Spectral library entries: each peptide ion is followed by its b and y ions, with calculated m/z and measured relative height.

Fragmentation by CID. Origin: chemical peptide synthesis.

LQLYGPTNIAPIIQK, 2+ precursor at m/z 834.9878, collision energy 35
242.150 0.06 [b2]
275.171 0.05 [y2]
355.234 0.20 [b3]
388.255 0.11 [y3]
501.340 0.04 [y4]
518.297 0.12 [b4]
547.832 0.07 [y10²⁺]
575.319 0.12 [b5]
576.343 0.06 [y11²⁺]
598.392 0.82 [y5]
657.874 0.10 [y12²⁺]
669.429 0.55 [y6]
672.372 0.01 [b6]
714.417 0.48 [y13²⁺]
773.419 0.03 [b7]
778.446 0.04 [y14²⁺]
782.513 0.12 [y7]
887.462 0.03 [b8]
896.556 0.09 [y8]
997.604 0.02 [y9]
1000.546 0.27 [b9]
1071.583 0.40 [b10]
1094.657 0.60 [y10]
1151.678 1.00 [y11]
1168.636 0.02 [b11]
1281.720 0.10 [b12]
1314.742 0.47 [y12]
1394.804 0.14 [b13]
1427.826 0.16 [y13]
1522.863 0.06 [b14]

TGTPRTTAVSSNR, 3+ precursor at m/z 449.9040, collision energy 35
145.085 0.01 [y2²⁺]
159.076 0.03 [b2]
175.119 0.02 [y1]
188.601 0.01 [y3²⁺]
232.117 0.18 [y4²⁺]
257.143 0.01 [b5²⁺]
260.124 0.10 [b3]
281.651 0.23 [y5²⁺]
289.162 0.05 [y2]
307.666 0.01 [b6²⁺]
317.169 0.02 [y6²⁺]
357.177 0.01 [b4]
358.190 0.02 [b7²⁺]
367.693 0.01 [y7²⁺]
376.194 0.30 [y3]
393.709 0.06 [b8²⁺]
418.217 0.01 [y8²⁺]
463.226 1.00 [y4]
486.759 0.05 [b10²⁺]
496.268 0.01 [y9²⁺]
513.278 0.01 [b5]
530.275 0.01 [b11²⁺]
544.794 0.50 [y10²⁺]
562.294 0.23 [y5]
587.297 0.01 [b12²⁺]
595.318 0.16 [y11²⁺]
623.829 0.06 [y12²⁺]
633.331 0.05 [y6]
715.373 0.02 [b7]
734.379 0.01 [y7]
786.410 0.07 [b8]
835.427 0.01 [y8]
885.479 0.02 [b9]
972.511 0.01 [b10]

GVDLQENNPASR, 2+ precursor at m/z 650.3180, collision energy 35
262.151 0.16 [y2]
272.124 0.22 [b3]
329.667 0.01 [y6²⁺]
333.188 0.07 [y3]
385.208 0.19 [b4]
394.188 0.01 [y7²⁺]
430.241 1.00 [y4]
458.218 0.06 [y8²⁺]
513.267 0.20 [b5]
514.760 0.19 [y9²⁺]
544.284 0.36 [y5]
572.273 0.26 [y10²⁺]
621.807 0.01 [y11²⁺]
642.309 0.34 [b6]
658.327 0.47 [y6]
756.352 0.10 [b7]
787.369 0.93 [y7]
870.395 0.28 [b8]
915.428 0.64 [y8]
967.448 0.08 [b9]
1028.512 0.07 [y9]
1038.485 0.12 [b10]
1125.517 0.07 [b11]
1143.539 0.07 [y10]

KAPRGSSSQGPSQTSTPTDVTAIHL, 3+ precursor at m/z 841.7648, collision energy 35
255.661 0.01 [b5²⁺]
269.161 0.08 [y2]
297.192 0.01 [b3]
299.177 0.01 [b6²⁺]
327.203 0.01 [y6²⁺]
382.245 0.02 [y3]
386.209 0.01 [b8²⁺]
435.240 0.01 [y8²⁺]
450.238 0.01 [b9²⁺]
453.282 0.04 [y4]
453.293 0.04 [b4]
478.749 0.01 [b10²⁺]
483.766 0.04 [y9²⁺]
510.315 0.01 [b5]
527.275 0.02 [b11²⁺]
534.290 0.01 [y10²⁺]
554.330 0.05 [y5]
570.791 0.03 [b12²⁺]
577.806 0.01 [y11²⁺]
597.347 0.01 [b6]
634.821 0.15 [b13²⁺]
653.398 0.09 [y6]
684.379 0.01 [b7]
685.345 0.21 [b14²⁺]
692.359 0.01 [y13²⁺]
728.861 0.14 [b15²⁺]
768.425 0.04 [y7]
771.411 0.06 [b8]
779.384 0.43 [b16²⁺]
784.402 0.05 [y15²⁺]
812.912 0.07 [y16²⁺]
869.473 0.04 [y8]
876.942 0.01 [y17²⁺]
878.435 0.02 [b18²⁺]
899.469 0.10 [b9]
920.458 0.01 [y18²⁺]
935.948 0.20 [b19²⁺]
956.491 0.10 [b10]
963.974 0.01 [y19²⁺]
966.525 0.51 [y9]
985.482 0.07 [b20²⁺]
1007.490 0.01 [y20²⁺]
1036.000 0.06 [y21²⁺]
1036.006 0.06 [b21²⁺]
1053.544 0.03 [b11]
1067.573 0.13 [y10]
1071.525 0.22 [b22²⁺]
1114.051 0.05 [y22²⁺]
1128.067 1.00 [b23²⁺]
1140.576 0.02 [b12]
1154.605 0.18 [y11]
1162.578 0.14 [y23²⁺]
1196.596 0.01 [b24²⁺]
1198.096 0.04 [y24²⁺]
1255.653 0.12 [y12]
1268.634 0.01 [b13]
1369.682 0.01 [b14]
1383.711 0.01 [y13]
1456.714 0.01 [b15]
1470.743 0.01 [y14]
1557.762 0.01 [b16]
1567.796 0.01 [y15]
1624.818 0.01 [y16]
1654.814 0.01 [b17]
1752.876 0.01 [y17]

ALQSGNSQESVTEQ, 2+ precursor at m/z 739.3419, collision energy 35
276.119 0.06 [y2]
313.187 0.09 [b3]
377.167 0.37 [y3]
400.219 0.07 [b4]
457.241 0.03 [b5]
476.235 0.07 [y4]
563.267 0.26 [y5]
571.283 0.13 [b6]
658.315 0.07 [b7]
692.310 0.23 [y6]
786.374 0.17 [b8]
820.368 0.09 [y7]
907.400 0.13 [y8]
915.417 0.35 [b9]
1002.449 0.12 [b10]
1021.443 0.02 [y9]
1078.465 0.07 [y10]
1101.517 1.00 [b11]
1165.497 0.16 [y11]
1202.565 0.24 [b12]
1293.555 0.01 [y12]
1331.607 0.37 [b13]

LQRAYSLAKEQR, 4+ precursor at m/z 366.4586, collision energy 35
152.092 0.01 [y2²⁺]
175.119 0.01 [y1]
187.443 0.01 [y4³⁺]
199.629 0.02 [b3²⁺]
211.122 0.01 [y5³⁺]
216.614 0.01 [y3²⁺]
235.148 0.02 [b4²⁺]
242.150 0.02 [b2]
248.817 0.01 [y6³⁺]
277.828 0.01 [y7³⁺]
280.661 0.02 [y4²⁺]
303.178 0.28 [y2]
316.180 0.12 [y5²⁺]
316.679 0.12 [b5²⁺]
332.182 0.01 [y8³⁺]
344.538 0.06 [b9³⁺]
355.861 0.01 [y9³⁺]
360.195 0.03 [b6²⁺]
372.722 0.04 [y6²⁺]
387.552 0.01 [b10³⁺]
398.251 0.02 [b3]
407.895 0.35 [y10³⁺]
416.238 0.36 [y7²⁺]
430.238 0.01 [b11³⁺]
432.220 0.04 [y3]
450.581 1.00 [y11³⁺]
452.256 0.01 [b8²⁺]
469.288 0.01 [b4]
497.769 0.07 [y8²⁺]
516.303 0.01 [b9²⁺]
533.288 0.01 [y9²⁺]
560.315 0.02 [y4]
631.352 0.01 [y5]
632.352 0.01 [b5]
675.368 0.01 [y11²⁺]
719.383 0.01 [b6]
744.436 0.01 [y6]
831.468 0.01 [y7]
832.468 0.01 [b7]
903.505 0.01 [b8]

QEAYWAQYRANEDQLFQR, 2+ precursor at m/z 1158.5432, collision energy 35
329.146 0.01 [b3]
450.246 0.02 [y3]
492.209 0.01 [b4]
563.330 0.03 [y4]
634.296 0.01 [b10²⁺]
638.823 0.01 [y10²⁺]
678.288 0.01 [b5]
691.318 1.00 [b11²⁺]
691.389 1.00 [y5]
720.355 0.01 [y11²⁺]
749.325 0.01 [b6]
784.384 0.01 [y12²⁺]
806.416 0.16 [y6]
813.353 0.01 [b13²⁺]
819.903 0.01 [y13²⁺]
877.382 0.02 [b14²⁺]
877.384 0.02 [b7]
933.924 0.01 [b15²⁺]
935.458 0.02 [y7]
1007.458 0.01 [b16²⁺]
1040.447 0.01 [b8]
1049.501 0.05 [y8]
1094.514 0.02 [y17²⁺]
1120.538 0.14 [y9]
1196.548 0.03 [b9]
1267.585 0.01 [b10]
1276.639 0.01 [y10]
1381.628 0.02 [b11]
1439.703 0.01 [y11]
1510.671 0.07 [b12]
1567.761 0.01 [y12]
1625.698 0.46 [b13]
1638.798 0.01 [y13]
1753.756 0.01 [b14]
1824.878 0.01 [y14]
1866.841 0.02 [b15]
1987.941 0.01 [y15]

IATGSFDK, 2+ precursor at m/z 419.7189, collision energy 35
147.113 0.01 [y1]
185.128 0.32 [b2]
262.140 0.01 [y2]
286.176 0.05 [b3]
327.658 0.04 [y6²⁺]
343.198 0.01 [b4]
363.177 0.01 [y7²⁺]
409.208 0.01 [y3]
430.230 0.01 [b5]
496.240 0.01 [y4]
553.262 0.09 [y5]
577.298 0.01 [b6]
654.309 1.00 [y6]
692.325 0.02 [b7]
725.346 0.11 [y7]

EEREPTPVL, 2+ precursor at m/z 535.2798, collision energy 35
231.170 0.01 [y2]
259.092 0.01 [b2]
321.148 0.01 [b5²⁺]
328.223 0.47 [y3]
371.672 0.01 [b6²⁺]
406.237 0.01 [y7²⁺]
415.194 0.01 [b3]
420.198 0.07 [b7²⁺]
429.271 0.01 [y4]
469.733 1.00 [b8²⁺]
526.324 0.35 [y5]
544.236 0.03 [b4]
641.289 0.01 [b5]
655.366 0.01 [y6]
742.337 0.45 [b6]
811.467 0.03 [y7]
839.389 0.01 [b7]
938.458 0.05 [b8]
940.510 0.01 [y8]

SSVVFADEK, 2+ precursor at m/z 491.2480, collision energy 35
147.113 0.03 [y1]
175.071 0.11 [b2]
274.140 0.27 [b3]
276.155 0.09 [y2]
373.208 0.45 [b4]
391.182 0.14 [y3]
404.216 0.26 [y7²⁺]
447.732 0.02 [y8²⁺]
462.219 0.25 [y4]
520.277 0.09 [b5]
591.314 0.08 [b6]
609.288 1.00 [y5]
706.341 0.08 [b7]
708.356 0.96 [y6]
807.425 0.50 [y7]
835.383 0.02 [b8]
894.457 0.01 [y8]

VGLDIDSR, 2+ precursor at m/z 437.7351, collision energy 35
157.097 0.12 [b2]
175.119 0.02 [y1]
245.635 0.01 [y4²⁺]
262.151 0.56 [y2]
270.181 0.16 [b3]
303.148 0.01 [y5²⁺]
359.690 0.41 [y6²⁺]
377.178 0.42 [y3]
385.208 0.35 [b4]
388.201 0.06 [y7²⁺]
490.262 0.46 [y4]
498.292 0.17 [b5]
605.289 1.00 [y5]
613.319 0.33 [b6]
700.351 0.01 [b7]
718.373 0.48 [y6]
775.394 0.52 [y7]

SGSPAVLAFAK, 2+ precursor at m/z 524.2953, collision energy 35
147.113 0.01 [y1]
218.150 0.02 [y2]
232.093 0.11 [b3]
275.173 0.01 [y5²⁺]
324.708 0.01 [y6²⁺]
329.146 0.01 [b4]
360.226 0.01 [y7²⁺]
365.218 0.06 [y3]
400.183 0.02 [b5]
408.753 1.00 [y8²⁺]
436.255 0.09 [y4]
452.269 0.29 [y9²⁺]
499.251 0.06 [b6]
549.340 0.11 [y5]
612.335 0.05 [b7]
648.408 0.09 [y6]
683.372 0.04 [b8]
719.445 0.04 [y7]
816.498 0.36 [y8]
830.441 0.02 [b9]
901.478 0.02 [b10]
903.530 0.03 [y9]
960.551 0.01 [y10]